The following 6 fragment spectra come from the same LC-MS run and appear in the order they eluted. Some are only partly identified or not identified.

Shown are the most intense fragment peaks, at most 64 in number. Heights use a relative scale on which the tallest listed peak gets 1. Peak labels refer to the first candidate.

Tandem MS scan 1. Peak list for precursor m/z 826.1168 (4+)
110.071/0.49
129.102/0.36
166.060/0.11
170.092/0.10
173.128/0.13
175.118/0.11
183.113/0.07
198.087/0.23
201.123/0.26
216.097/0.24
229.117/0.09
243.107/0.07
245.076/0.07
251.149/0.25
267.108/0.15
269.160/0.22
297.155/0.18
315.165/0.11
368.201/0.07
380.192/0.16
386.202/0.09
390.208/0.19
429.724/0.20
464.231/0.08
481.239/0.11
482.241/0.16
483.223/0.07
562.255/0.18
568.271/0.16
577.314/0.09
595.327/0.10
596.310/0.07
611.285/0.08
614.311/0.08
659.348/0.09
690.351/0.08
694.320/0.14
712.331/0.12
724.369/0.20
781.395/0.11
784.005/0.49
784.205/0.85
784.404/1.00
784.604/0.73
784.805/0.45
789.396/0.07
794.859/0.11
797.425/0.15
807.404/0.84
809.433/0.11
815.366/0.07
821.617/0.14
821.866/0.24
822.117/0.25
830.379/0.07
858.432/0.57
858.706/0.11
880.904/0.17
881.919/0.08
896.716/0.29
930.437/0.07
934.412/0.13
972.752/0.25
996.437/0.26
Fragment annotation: 858.43 [y8], 896.72 [y25+++], 996.44 [y28+++], 972.75 [y27+++], 822.12 [precursor-NH3++++ 13C], 821.87 [precursor-NH3++++], 216.10 [b3], 198.09 [b3-H2O], 429.72 [y8++], 390.21 [y3], 562.26 [y5], 297.16 [b4-H2O], 880.90 [y17++], 821.62 [precursor-H2O++++], 934.41 [y26+++], 794.86 [y15++], 175.12 [y1], 315.17 [b4], 386.20 [b5], 614.31 [b7], 690.35 [y6], 815.37 [y23+++], 930.44 [y18++], 830.38 [y16++], 483.22 [b6-H2O]
Rank 1: GGTVADLDEQD[-18.0106]EETVTAGGKEDEDPAKGDQSR 0.10; alternatively GGTVADLD[-18.0106]EQDEETVTAGGKEDEDPAKGDQSR 0.10; alternatively GGTVADLDEQDEET[-18.0106]VTAGGKEDEDPAKGDQSR 0.05
Precursor neutral mass: 3300.438 Da

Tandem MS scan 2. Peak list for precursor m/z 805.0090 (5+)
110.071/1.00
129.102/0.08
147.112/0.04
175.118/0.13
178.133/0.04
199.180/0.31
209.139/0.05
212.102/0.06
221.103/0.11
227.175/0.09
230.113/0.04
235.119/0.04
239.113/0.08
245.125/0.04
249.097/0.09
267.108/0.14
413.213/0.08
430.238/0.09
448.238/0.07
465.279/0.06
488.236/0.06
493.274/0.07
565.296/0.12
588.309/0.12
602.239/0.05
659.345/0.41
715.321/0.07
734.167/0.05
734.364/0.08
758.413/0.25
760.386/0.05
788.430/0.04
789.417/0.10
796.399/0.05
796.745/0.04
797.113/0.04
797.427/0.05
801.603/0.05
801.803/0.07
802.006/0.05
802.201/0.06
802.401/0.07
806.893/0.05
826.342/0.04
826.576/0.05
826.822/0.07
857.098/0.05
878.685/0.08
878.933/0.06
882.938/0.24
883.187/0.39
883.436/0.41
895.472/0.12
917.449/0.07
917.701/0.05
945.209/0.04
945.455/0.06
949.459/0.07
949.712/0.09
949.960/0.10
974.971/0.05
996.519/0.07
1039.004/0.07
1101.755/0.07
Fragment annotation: none made
Rank 1: unidentified
Precursor neutral mass: 4020.009 Da

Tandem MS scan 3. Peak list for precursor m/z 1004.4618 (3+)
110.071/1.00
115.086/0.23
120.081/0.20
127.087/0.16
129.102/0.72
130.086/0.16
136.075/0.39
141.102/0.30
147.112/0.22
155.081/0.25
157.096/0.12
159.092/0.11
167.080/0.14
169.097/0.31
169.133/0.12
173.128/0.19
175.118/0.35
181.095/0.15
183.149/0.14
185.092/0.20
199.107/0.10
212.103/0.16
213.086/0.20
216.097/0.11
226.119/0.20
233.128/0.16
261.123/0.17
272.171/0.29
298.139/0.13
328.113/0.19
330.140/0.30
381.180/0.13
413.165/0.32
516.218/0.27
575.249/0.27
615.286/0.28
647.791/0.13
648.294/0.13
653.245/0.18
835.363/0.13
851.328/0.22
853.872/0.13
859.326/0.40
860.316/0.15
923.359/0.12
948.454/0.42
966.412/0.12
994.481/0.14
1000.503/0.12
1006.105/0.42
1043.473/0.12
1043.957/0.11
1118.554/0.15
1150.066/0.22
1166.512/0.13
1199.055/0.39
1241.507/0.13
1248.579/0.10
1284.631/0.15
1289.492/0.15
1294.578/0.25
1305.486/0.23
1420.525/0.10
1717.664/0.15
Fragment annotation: 110.07 [immonium H], 948.45 [y8], 1199.06 [y21++], 175.12 [y1], 330.14 [b3], 615.29 [b5], 516.22 [b4], 1150.07 [y21-H3PO4++], 1118.55 [y10], 159.09 [immonium W], 1248.58 [y22++]
Rank 1: NSQWVPTLPNSS[+79.9663]HHLDAVPC[+57.0215]STTINR 0.35; alternatively NSQWVPTLPNS[+79.9663]SHHLDAVPC[+57.0215]STTINR 0.30
Precursor neutral mass: 3010.364 Da

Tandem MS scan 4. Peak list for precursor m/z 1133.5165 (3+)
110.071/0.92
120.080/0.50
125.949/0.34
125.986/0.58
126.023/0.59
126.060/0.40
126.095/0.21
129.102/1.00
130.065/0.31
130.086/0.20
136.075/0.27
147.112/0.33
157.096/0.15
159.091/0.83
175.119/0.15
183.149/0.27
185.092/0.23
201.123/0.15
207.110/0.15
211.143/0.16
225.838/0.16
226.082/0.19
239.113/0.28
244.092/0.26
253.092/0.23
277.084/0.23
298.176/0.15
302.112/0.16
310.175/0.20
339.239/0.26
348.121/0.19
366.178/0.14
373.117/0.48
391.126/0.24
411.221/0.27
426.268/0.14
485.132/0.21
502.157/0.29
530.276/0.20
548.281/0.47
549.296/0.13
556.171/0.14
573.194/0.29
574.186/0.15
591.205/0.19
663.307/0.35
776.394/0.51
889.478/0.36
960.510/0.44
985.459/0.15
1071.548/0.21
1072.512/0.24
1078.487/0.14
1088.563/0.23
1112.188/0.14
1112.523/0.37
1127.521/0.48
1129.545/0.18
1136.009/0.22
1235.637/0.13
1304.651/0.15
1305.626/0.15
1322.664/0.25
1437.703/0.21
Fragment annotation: 129.10 [y1-H2O], 110.07 [immonium H], 159.09 [immonium W], 776.39 [y6], 120.08 [immonium F], 373.12 [b3-H2O], 1127.52 [precursor-H2O+++], 548.28 [y4], 960.51 [y8], 1112.52 [b10-NH3], 889.48 [y7], 663.31 [y5], 147.11 [y1], 502.16 [b4-H2O], 573.19 [b5-H2O], 239.11 [HT internal], 183.15 [PL-CO internal], 136.08 [immonium Y], 411.22 [y3], 339.24 [PLK internal], 244.09 [b2], 1322.66 [y11], 391.13 [b3], 1088.56 [y9], 185.09 [SP internal], 277.08 [M[+15.9949]E internal], 253.09 [DH internal], 1437.70 [y12], 1071.55 [y9-NH3], 130.09 [y1-NH3], 530.28 [y4-H2O], 310.18 [y2], 348.12 [M[+15.9949]EA internal], 226.08 [b2-H2O], 591.21 [b5], 1129.55 [b10], 302.11 [DW internal], 211.14 [PL internal], 298.18 [ISP internal], 157.10 [SP-CO internal], 1304.65 [y11-H2O], 201.12 [IS internal], 1305.63 [y11-NH3], 574.19 [b5-NH3], 1112.19 [precursor-CH4SO+++], 366.18 [LDH internal], 426.27 [SPLK internal], 1235.64 [y10]
Rank 1: ENM[+15.9949]EAISPLKN[+0.9840]GMVEDWDSFQAILDHTYK 0.90
Precursor mass error: -6.1 ppm | Precursor neutral mass: 3397.528 Da | Order taken from the database: E1-N2, E4-A5, I6-K10, N11-W17

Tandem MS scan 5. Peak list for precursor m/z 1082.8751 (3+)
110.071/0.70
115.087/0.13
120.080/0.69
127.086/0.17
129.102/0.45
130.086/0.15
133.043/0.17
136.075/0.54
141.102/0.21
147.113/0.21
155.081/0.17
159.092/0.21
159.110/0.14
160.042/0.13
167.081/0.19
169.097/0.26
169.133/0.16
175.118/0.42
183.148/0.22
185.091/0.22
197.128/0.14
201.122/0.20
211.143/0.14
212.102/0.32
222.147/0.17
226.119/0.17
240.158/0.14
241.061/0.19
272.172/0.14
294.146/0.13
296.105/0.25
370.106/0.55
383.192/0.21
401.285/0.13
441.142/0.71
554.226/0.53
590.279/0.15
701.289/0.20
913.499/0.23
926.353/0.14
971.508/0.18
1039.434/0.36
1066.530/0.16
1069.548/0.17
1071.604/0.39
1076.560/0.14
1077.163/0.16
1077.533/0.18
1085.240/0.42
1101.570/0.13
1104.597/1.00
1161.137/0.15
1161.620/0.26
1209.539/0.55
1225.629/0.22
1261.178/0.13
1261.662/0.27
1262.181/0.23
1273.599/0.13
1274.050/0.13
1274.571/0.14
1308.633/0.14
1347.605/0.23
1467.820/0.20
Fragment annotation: 1104.60 [y19++], 120.08 [immonium F], 136.08 [immonium Y], 175.12 [y1], 1071.60 [y9], 1039.43 [b9], 296.11 [a2], 913.50 [y15++], 383.19 [PAVD internal], 1467.82 [y12], 133.04 [a1], 1161.14 [y20++], 926.35 [b8], 1261.18 [y22++], 401.29 [y3]
Rank 1: C[+57.0215]YSDSLAEIPAVDPNFPNK[+57.0215]PPLTFDIIR 0.35
Precursor neutral mass: 3245.603 Da

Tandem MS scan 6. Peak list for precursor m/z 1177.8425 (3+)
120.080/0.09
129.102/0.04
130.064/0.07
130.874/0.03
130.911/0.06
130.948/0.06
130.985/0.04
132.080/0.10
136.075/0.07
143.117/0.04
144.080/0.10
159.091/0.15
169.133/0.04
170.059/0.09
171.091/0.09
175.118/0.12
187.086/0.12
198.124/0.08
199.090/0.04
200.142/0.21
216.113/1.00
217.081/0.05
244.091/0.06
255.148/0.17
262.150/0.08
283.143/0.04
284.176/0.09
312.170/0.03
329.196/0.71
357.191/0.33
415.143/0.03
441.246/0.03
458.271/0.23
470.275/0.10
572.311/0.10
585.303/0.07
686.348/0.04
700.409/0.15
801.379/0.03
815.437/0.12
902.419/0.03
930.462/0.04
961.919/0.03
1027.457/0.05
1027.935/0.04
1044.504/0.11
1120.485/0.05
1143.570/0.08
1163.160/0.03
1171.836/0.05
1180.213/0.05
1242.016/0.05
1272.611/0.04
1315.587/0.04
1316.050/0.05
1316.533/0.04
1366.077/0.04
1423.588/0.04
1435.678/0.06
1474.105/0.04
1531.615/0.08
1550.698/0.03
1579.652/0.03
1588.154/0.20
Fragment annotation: 216.11 [a1], 329.20 [a2], 357.19 [b2], 458.27 [y4], 1588.15 [y26++], 159.09 [immonium W], 700.41 [y6], 815.44 [y7], 175.12 [y1], 1044.50 [y9], 572.31 [y5], 470.28 [b3], 120.08 [immonium F], 1531.62 [y25++], 1143.57 [y10], 262.15 [y2], 136.08 [immonium Y], 585.30 [b4], 1435.68 [y12], 244.09 [NE internal], 1242.02 [y20++], 217.08 [DT internal], 1171.84 [precursor-H2O+++], 1120.49 [y18++], 1474.11 [y24++], 1272.61 [y11], 1423.59 [y23++], 686.35 [b5], 1366.08 [y22++], 930.46 [y8], 801.38 [b6], 1550.70 [y13], 902.42 [b7], 441.25 [y4-NH3], 961.92 [y16++], 1579.65 [y26-NH3++]
Rank 1: [+57.0215]-WILDTDTFNEWMNEEDYEVNDDKNPVSR 0.40
Precursor neutral mass: 3530.506 Da

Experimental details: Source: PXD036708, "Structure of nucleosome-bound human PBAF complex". organism=Homo sapiens. PBAF (expressed in Expi293F cells) mixed 1:1 with acetylated nucleosome plus ADP-BeF3, cross-linked with DSS, acetone precipitated, reduced, alkylated, trypsin digested, C18 desalted; EASY-nLC, Q Exactive DDA, pLink2 analysis. Experimental condition: strain: Expi293F; material: purified recombinant PBAF complex bound to acetylated nucleosome; treatment: DSS cross-linking with ADP-BeF3. The sample was digested using trypsin. Note that the data were acquired on Q Exactive with HCD fragmentation.